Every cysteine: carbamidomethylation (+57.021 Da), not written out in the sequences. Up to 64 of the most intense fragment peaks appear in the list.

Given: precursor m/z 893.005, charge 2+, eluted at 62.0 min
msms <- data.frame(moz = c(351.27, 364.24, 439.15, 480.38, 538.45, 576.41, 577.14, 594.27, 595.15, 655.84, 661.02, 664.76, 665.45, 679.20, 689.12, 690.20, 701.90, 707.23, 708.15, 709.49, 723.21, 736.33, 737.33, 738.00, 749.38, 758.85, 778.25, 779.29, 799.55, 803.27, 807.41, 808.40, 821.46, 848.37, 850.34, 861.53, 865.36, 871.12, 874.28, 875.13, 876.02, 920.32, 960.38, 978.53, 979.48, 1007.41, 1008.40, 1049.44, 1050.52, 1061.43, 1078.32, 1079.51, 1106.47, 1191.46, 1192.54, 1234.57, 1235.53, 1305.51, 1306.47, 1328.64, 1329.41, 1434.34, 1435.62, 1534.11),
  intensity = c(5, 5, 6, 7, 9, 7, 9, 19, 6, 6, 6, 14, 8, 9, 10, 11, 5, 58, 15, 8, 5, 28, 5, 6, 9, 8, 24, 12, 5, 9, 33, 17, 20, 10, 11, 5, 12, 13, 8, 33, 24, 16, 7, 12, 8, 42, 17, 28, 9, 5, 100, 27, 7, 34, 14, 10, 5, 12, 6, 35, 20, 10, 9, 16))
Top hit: GNTALHIASLAGQAEVVK(+6) [firm, 99%]
PTMs: a heavy SILAC label on K18; Chemical formula: C71[13C]6H131N23O25; Monoisotopic mass: 1783.9888 Da; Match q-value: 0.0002; Measured neutral mass: 1783.995 Da; Order not fixed by the main ion series: G1-L5, V16-K18
Peak annotations:
ion	m/z
y3	351.27
y6	679.20
y7	736.33
y8	807.41
y9	920.32
y10	1007.41
y11	1078.32
y12	1191.46
y13	1328.64
y13++	664.76
b6	594.27
b7	707.23
b8	778.25
b9	865.36
b10	978.53
b11	1049.44
b12	1106.47
b13	1234.57
b14	1305.51
y11-NH3	1061.43
y13-H2O++	655.84
b5-H2O	439.15
b6-NH3	577.14
b7-H2O	689.12
b7-NH3	690.20
b9-NH3	848.37
b10-H2O	960.38
b6 M+1	595.15
b7 M+1	708.15
y7 M+1	737.33
b8 M+1	779.29
y8 M+1	808.40
b10 M+1	979.48
y10 M+1	1008.40
b11 M+1	1050.52
y11 M+1	1079.51
y12 M+1	1192.54
b13 M+1	1235.53
b14 M+1	1306.47

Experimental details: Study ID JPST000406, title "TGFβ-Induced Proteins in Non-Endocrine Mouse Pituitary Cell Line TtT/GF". The sample derives from Mus musculus. Conditions of this sample: strain: TtT/GF; material: cultured cells; silac mix: vehicle (light) and SB431542 TGFβ receptor I inhibitor (heavy); fraction: fraction 15. Enzyme: trypsin. Note that the instrument was LTQ Orbitrap. Expect fragment mass errors of up to 0.5 m/z.